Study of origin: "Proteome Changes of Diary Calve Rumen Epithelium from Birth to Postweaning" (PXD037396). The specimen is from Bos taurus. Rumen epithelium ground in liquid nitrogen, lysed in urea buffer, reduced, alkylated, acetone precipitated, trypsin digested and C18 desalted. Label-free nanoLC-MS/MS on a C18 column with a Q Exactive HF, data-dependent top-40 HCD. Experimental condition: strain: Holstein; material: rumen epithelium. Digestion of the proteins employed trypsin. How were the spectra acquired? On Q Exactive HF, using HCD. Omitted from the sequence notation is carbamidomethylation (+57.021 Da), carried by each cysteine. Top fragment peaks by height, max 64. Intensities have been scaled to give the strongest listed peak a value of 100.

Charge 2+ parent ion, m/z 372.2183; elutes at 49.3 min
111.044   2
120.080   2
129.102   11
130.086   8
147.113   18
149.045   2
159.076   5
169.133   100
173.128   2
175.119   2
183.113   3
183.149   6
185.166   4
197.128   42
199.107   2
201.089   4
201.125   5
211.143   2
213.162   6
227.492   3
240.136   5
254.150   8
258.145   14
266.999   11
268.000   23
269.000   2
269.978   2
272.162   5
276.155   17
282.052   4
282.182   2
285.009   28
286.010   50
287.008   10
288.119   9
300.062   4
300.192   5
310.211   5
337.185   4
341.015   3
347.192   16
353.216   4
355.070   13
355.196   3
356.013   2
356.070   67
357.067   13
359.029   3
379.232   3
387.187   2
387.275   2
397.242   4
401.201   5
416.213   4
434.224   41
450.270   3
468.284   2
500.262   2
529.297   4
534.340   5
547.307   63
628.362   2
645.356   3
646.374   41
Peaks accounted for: {"147.113": "y1 +K", "276.155": "y2 +E", "347.192": "y3 +A", "434.224": "y4 +S", "547.307": "y5 +I", "646.374": "y6 +V", "197.128": "b2 +PV", "310.211": "b3 +I", "397.242": "b4 +S", "468.284": "b5 +A", "129.102": "y1-H2O", "130.086": "y1-NH3", "258.145": "y2-H2O", "416.213": "y4-H2O", "529.297": "y5-H2O", "628.362": "y6-H2O", "379.232": "b4-H2O", "450.270": "b5-H2O", "169.133": "a2", "159.076": "int. SA", "173.128": "int. IS-CO", "183.113": "int. IS-H2O", "201.125": "int. IS", "254.150": "int. ISA-H2O", "272.162": "int. ISA", "282.182": "int. VIS-H2O", "288.119": "int. SAE", "300.192": "int. VIS", "401.201": "int. ISAE"}
Top candidate: PVISAEK - near certain
Modified residues: none; Calculated monoisotopic mass: 742.4225 Da; Matched intensity: 60%; Bonds covered: 6 of 6; Observed mass: 742.422 Da